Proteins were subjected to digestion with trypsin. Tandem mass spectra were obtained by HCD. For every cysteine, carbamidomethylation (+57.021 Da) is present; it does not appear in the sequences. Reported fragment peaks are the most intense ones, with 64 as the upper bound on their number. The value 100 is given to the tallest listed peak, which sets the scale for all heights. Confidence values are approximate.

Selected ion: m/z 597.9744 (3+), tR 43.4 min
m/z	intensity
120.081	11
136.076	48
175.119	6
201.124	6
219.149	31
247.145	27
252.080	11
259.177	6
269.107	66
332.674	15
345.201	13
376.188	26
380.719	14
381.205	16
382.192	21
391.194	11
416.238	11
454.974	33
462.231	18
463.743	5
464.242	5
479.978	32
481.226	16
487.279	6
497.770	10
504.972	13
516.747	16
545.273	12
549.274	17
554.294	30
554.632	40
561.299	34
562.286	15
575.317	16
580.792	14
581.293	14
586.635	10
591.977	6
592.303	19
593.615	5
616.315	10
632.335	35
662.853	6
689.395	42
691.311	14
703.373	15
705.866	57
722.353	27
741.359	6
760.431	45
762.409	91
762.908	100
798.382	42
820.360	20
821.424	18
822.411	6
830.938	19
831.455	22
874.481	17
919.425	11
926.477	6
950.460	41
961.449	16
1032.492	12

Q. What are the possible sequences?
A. MHISSLEYAAGDITRK [0.99]

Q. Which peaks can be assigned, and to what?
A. immonium Y = 136.076 | int. IS = 201.124 | y4^2 = 259.177 | b2 = 269.107 | y6^2 = 345.201 | y7^2 = 380.719 | b3 = 382.192 | y8^2 = 416.238 | b8^2 = 481.226 | y9^2 = 497.770 | b9^2 = 516.747 | y15^3 = 554.294 | y15^3 iso1 = 554.632 | y10^2 = 562.286 | p-NH3^3 = 592.303 | y6 = 689.395 | y13^2 = 705.866 | y7 = 760.431 | y14^2 = 762.409 | y14^2 iso1 = 762.908 | b7 = 798.382 | y15^2 = 830.938 | b8 = 961.449 | b9 = 1032.492